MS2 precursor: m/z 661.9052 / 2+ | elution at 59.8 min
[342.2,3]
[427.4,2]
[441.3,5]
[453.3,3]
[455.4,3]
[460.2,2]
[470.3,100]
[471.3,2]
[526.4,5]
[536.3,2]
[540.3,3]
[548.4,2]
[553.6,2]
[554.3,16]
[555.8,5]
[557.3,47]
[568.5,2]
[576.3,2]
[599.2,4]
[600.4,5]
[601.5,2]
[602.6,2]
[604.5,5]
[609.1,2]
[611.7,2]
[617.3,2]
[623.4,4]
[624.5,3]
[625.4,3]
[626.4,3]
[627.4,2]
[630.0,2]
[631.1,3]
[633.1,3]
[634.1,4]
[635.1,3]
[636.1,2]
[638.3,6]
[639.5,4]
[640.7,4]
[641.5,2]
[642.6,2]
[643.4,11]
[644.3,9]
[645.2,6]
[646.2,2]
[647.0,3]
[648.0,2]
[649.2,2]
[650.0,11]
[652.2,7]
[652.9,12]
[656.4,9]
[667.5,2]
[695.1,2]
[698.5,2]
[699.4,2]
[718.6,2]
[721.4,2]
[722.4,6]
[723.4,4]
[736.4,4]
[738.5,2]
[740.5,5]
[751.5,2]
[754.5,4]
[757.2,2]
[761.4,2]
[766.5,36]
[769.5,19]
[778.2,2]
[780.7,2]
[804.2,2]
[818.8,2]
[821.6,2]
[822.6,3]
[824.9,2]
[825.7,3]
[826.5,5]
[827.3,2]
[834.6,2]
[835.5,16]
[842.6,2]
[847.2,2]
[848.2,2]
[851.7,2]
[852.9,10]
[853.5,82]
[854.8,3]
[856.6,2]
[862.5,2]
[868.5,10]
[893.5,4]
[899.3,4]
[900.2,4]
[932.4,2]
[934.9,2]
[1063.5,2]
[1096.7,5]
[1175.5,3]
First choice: LIDIVLVSPPTR
Confidence in the match: firm
Modified residues: none; Molecular formula: C61H107N15O17; Mass error: -0.8 ppm; Share of listed intensity explained: 59%; Bonds covered: 6 of 11; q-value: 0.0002; Order not fixed by the main ion series: L1-D3, P9-R12
Assigned peaks: y_4 = 470.3, y_5 = 557.3, y_6 = 656.4, y_7 = 769.5, y_8 = 868.5, b_3 = 342.2, b_4 = 455.4, b_5 = 554.3, b_6 = 667.5, b_7 = 766.5, b_8 = 853.5, y_4-NH3 = 453.3, y_6-H2O = 638.3, b_8-H2O = 835.5, a_4 = 427.4, a_5 = 526.4, a_7 = 738.5, precursor-H2O^2 = 652.9, y_4 isotope = 471.3

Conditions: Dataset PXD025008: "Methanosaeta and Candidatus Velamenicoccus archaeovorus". Experimental condition: run type: fraction series; organism: Methanosaeta and Candidatus Velamenicoccus archaeovorus (enrichment culture); material: cells; medium: methanogenic medium with limonene as carbon source; extract: 10 000 S pellet (10kS cells); fraction: gel slice 01. Proteolysis: trypsin. Fragment spectra were generated by CID and measured on LTQ Orbitrap Velos. Low-resolution MS/MS; allow 0.5 m/z on fragment masses.